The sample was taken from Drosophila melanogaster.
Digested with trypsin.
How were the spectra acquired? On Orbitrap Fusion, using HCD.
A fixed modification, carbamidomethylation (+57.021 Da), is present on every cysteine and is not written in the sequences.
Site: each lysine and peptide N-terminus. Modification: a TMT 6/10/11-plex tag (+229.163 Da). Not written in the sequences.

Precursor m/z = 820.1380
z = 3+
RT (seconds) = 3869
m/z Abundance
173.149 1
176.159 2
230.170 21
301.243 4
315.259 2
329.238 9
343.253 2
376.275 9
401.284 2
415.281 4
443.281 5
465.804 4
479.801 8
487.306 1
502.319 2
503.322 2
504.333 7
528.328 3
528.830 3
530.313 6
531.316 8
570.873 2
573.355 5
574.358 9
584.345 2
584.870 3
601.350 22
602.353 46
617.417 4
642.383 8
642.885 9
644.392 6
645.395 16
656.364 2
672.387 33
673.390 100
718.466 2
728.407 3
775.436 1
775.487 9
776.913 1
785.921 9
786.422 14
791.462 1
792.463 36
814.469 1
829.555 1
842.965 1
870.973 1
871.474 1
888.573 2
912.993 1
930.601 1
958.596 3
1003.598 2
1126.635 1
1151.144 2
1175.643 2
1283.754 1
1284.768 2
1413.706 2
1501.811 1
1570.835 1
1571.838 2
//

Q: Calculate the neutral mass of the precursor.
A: Subtract 1.00728 from the m/z and multiply the result by 3: 2457.392 Da.

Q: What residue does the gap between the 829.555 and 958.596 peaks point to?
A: Gap of 129.041 observed, consistent with residue mass 129.043 for glutamate (E).

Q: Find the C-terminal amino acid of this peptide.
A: The residue is lysine (K).

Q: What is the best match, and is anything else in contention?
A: IKEEPLDGDDIGTLQK
Match confidence: 99%

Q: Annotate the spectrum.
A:
230.170  intact tag
315.259  a1
343.253  b1
376.275  y1
415.281  b3 2+
479.801  b4 2+
487.306  y2-NH3
504.333  y2
528.328  b5 2+
528.830  b5 2+ isotope
584.870  b6 2+
617.417  y3
642.383  b7 2+
642.885  b7 2+ isotope
718.466  y4
728.407  b9 2+
775.487  y5
776.913  b10-H2O 2+
785.921  b10 2+
786.422  b10 2+ isotope
814.469  parent-NH3 3+
829.555  b3
870.973  b12 2+
871.474  b12 2+ isotope
888.573  y6
930.601  a4
958.596  b4
1003.598  y7
1175.643  y9
1283.754  b7
1284.768  b7 isotope
1570.835  b10
1571.838  b10 isotope

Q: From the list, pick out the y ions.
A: y1, y2, y3, y4, y5, y6, y7 and y9.